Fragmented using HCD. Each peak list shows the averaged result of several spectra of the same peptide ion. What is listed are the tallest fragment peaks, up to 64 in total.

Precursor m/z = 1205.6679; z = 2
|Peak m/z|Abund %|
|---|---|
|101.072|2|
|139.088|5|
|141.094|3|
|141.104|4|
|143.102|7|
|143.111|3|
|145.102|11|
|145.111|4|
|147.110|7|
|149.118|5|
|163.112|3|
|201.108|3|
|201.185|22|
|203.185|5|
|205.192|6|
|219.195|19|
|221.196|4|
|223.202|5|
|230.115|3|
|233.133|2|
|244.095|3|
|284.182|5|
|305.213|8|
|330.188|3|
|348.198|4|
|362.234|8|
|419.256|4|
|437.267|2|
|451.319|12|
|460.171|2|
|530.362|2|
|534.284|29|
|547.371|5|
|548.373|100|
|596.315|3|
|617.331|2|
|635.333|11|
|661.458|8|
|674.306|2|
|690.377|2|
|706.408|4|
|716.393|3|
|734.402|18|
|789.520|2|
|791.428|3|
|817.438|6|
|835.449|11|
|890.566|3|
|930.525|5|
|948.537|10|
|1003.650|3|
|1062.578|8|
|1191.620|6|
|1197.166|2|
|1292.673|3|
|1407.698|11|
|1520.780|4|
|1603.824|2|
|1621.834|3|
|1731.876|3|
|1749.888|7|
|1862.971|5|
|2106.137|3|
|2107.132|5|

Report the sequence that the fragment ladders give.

The precursor ion at m/z 1205.6679 carries charge 2+, so its neutral mass is 2409.321 Da.

y ions, from the C-terminus, starting at water plus a proton (19.018):
y1 451.319: +432.301 = K(+304.21)
y2 548.373: +97.054 = P
y3 661.458: +113.085 = L/I
y4 789.520: +128.062 = Q
y5 890.566: +101.046 = T
y6 1003.650: +113.084 = L/I
Final y -> MH+: 1406.68 = an unassigned stretch

b ions, from the N-terminus, starting at a proton (1.007):
b1 362.234: +361.227 = G with the terminal +304.21
b2 419.256: +57.022 = G
b3 534.284: +115.028 = D
b4 635.333: +101.049 = T
b5 734.402: +99.069 = V
b6 835.449: +101.047 = T
b7 948.537: +113.088 = L/I
b8 1062.578: +114.041 = N
b9 1191.620: +129.042 = E
b10 1292.673: +101.053 = T
b11 1407.698: +115.025 = D
b12 1520.780: +113.082 = L/I
b13 1621.834: +101.054 = T
b14 1749.888: +128.054 = Q
b15 1862.971: +113.083 = L/I
Delta mass, final b ion to full peptide (MH+ minus water): 529.35 = a gap that fits K(+304.21) + P (order open)

Spectrum assigned to [iTRAQ8plex]-GGDTVTLNETDLTQIPK[iTRAQ8plex] (calc. 2409.321 Da). The ladders do not distinguish L from I.

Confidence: almost certain
Annotated peaks:
* 101.072 = Imm-Q
* 230.115 = int. TQ
* 244.095 = int. NE
* 305.213 = whole tag
* 362.234 = b1+
* 419.256 = b2+
* 451.319 = y1+
* 460.171 = int. NETD
* 530.362 = y2-H2O+
* 534.284 = b3+
* 548.373 = y2+
* 635.333 = b4+
* 661.458 = y3+
* 706.408 = a5+
* 716.393 = b5-H2O+
* 734.402 = b5+
* 789.520 = y4+
* 817.438 = b6-H2O+
* 835.449 = b6+
* 890.566 = y5+
* 930.525 = b7-H2O+
* 948.537 = b7+
* 1003.650 = y6+
* 1062.578 = b8+
* 1191.620 = b9+
* 1197.166 = precursor-NH3++
* 1292.673 = b10+
* 1407.698 = b11+
* 1520.780 = b12+
* 1603.824 = b13-H2O+
* 1621.834 = b13+
* 1731.876 = b14-H2O+
* 1749.888 = b14+
* 1862.971 = b15+